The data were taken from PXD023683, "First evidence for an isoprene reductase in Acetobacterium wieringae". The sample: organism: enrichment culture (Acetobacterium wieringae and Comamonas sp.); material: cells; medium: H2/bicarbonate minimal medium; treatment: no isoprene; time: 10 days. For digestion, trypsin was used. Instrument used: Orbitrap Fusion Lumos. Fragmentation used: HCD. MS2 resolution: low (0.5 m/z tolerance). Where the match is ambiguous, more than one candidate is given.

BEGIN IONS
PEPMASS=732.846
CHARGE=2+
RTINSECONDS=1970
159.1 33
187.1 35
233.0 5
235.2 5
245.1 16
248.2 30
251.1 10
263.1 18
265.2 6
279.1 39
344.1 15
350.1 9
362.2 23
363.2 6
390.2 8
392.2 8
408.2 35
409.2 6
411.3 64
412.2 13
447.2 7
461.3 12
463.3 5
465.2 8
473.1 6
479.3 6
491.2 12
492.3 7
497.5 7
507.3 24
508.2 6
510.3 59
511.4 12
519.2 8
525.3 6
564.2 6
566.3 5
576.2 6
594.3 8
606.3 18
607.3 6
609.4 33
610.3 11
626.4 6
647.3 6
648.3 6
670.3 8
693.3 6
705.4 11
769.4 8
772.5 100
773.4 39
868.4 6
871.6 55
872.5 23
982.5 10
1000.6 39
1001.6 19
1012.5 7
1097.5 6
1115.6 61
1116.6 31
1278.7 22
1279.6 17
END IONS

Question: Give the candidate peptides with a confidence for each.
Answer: GEYDEVYVVYTK
Chance of being right: 99%

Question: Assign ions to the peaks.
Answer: 248.2 y2 +TK, 411.3 y3 +Y, 510.3 y4 +V, 609.4 y5 +V, 772.5 y6 +Y, 871.6 y7 +V, 1000.6 y8 +E, 1115.6 y9 +D, 1278.7 y10 +Y, 187.1 b2 +GE, 350.1 b3 +Y, 465.2 b4 +D, 594.3 b5 +E, 693.3 b6 +V, 982.5 y8-18, 1097.5 y9-18, 447.2 b4-18, 576.2 b5-18, 159.1 a2, 566.3 a5, 412.2 y3 iso1, 511.4 y4 iso1, 610.3 y5 iso1, 773.4 y6 iso1, 872.5 y7 iso1, 1001.6 y8 iso1, 1116.6 y9 iso1, 1279.6 y10 iso1

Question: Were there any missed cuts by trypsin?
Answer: No.

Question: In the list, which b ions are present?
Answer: b2, b3, b4, b5 and b6.